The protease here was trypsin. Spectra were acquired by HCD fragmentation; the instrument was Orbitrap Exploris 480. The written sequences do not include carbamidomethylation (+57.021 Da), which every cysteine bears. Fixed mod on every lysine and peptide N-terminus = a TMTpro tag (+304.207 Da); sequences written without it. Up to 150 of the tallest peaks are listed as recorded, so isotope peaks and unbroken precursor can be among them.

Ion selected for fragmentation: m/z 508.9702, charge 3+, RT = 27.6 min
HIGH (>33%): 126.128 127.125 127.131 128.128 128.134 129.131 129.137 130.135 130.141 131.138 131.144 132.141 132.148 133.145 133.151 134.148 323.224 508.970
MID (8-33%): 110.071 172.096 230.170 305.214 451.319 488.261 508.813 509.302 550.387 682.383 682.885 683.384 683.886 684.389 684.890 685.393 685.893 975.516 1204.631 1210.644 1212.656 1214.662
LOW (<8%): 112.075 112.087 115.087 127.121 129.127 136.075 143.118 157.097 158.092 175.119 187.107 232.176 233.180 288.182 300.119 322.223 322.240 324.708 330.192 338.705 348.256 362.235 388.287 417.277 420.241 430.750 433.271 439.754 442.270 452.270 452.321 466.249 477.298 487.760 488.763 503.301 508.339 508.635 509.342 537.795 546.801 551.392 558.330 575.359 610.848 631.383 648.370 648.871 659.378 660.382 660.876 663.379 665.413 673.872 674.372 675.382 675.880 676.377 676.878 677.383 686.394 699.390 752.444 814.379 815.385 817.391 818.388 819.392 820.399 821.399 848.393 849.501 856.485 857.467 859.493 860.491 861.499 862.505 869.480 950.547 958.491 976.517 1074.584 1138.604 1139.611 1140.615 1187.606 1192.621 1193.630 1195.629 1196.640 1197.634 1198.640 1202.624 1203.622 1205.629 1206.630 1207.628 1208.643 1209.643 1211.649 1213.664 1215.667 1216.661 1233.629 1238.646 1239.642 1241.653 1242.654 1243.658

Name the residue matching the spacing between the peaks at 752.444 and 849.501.
Difference 97.057, in line with proline (P) (residue mass 97.053).

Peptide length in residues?
Length: 8 residues.

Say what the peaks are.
[(451.32, "y(1)"), (550.39, "y(2)"), (665.41, "y(3)"), (752.44, "y(4)"), (849.50, "y(5)"), (950.55, "y(6)"), (575.36, "b(2)"), (288.18, "b(2) 2+"), (338.71, "b(3) 2+"), (430.75, "b(5) 2+"), (975.52, "b(6)"), (488.26, "b(6) 2+"), (1074.58, "b(7)"), (537.80, "b(7) 2+"), (558.33, "b(2)-NH3"), (659.38, "b(3)-NH3"), (330.19, "b(3)-NH3 2+"), (958.49, "b(6)-NH3"), (508.97, "prec 3+"), (112.09, "immonium R-NH3"), (305.21, "cleaved tag"), (126.13, "tag reporter"), (127.12, "tag reporter"), (127.13, "tag reporter"), (127.13, "tag reporter"), (128.13, "tag reporter"), (128.13, "tag reporter"), (129.13, "tag reporter"), (129.13, "tag reporter"), (129.14, "tag reporter"), (130.14, "tag reporter"), (130.14, "tag reporter"), (131.14, "tag reporter"), (131.14, "tag reporter"), (132.14, "tag reporter"), (132.15, "tag reporter"), (133.15, "tag reporter"), (133.15, "tag reporter"), (134.15, "tag reporter"), (452.32, "y(1) iso1"), (488.76, "b(6) 2+ iso1"), (509.30, "prec 3+ iso1"), (551.39, "y(2) iso1"), (660.38, "b(3)-NH3 iso1"), (976.52, "b(6) iso1")]

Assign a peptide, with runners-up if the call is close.
NRTPSDVK [0.99]

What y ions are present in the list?
y1, y2, y3, y4, y5 and y6.

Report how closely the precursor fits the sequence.
A theoretical m/z of 508.9712 puts the error at -1.9 ppm.

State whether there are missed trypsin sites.
Missed sites: 1, after R2.

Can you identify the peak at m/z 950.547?
The ion at m/z 950.547 is y(6), corresponding to the last 6 residues (TPSDVK), charge 1+.